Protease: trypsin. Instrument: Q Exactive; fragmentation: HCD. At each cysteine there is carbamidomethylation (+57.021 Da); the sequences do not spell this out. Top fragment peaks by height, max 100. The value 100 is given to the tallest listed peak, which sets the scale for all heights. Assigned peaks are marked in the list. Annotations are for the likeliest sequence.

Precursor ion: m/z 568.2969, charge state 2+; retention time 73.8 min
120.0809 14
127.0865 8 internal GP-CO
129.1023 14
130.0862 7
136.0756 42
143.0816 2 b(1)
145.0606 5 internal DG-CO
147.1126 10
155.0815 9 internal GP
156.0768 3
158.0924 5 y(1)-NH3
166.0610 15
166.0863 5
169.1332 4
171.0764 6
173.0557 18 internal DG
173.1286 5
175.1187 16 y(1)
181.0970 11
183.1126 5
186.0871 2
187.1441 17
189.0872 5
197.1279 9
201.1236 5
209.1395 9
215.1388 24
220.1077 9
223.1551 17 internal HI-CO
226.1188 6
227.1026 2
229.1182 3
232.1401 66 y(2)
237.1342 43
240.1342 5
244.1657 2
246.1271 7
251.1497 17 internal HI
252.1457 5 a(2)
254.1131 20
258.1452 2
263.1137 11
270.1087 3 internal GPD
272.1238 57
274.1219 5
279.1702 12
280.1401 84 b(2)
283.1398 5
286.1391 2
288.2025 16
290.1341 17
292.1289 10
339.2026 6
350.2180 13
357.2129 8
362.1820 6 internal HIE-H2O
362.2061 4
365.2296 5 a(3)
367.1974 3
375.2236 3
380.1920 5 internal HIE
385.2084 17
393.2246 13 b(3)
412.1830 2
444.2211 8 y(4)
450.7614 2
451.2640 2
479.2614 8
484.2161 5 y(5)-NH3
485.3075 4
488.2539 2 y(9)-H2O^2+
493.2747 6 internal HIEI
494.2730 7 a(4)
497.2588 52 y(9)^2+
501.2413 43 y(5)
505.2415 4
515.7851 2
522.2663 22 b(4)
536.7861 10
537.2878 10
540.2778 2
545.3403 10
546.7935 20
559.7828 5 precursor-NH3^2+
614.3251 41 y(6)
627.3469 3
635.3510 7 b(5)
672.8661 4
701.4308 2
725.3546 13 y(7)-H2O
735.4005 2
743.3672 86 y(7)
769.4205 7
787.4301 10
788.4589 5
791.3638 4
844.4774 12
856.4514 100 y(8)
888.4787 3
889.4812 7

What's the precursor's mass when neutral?
1134.579 Da, calculated as (m/z − 1.00728) × 2.

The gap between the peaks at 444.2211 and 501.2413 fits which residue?
The residue matching the gap of 57.0202 is glycine (G), residue mass 57.0215.

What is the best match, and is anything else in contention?
* (carb)-VHIEIGPDGR: 90%

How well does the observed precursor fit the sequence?
Referenced to the computed m/z of 568.2964, the error is +0.9 ppm.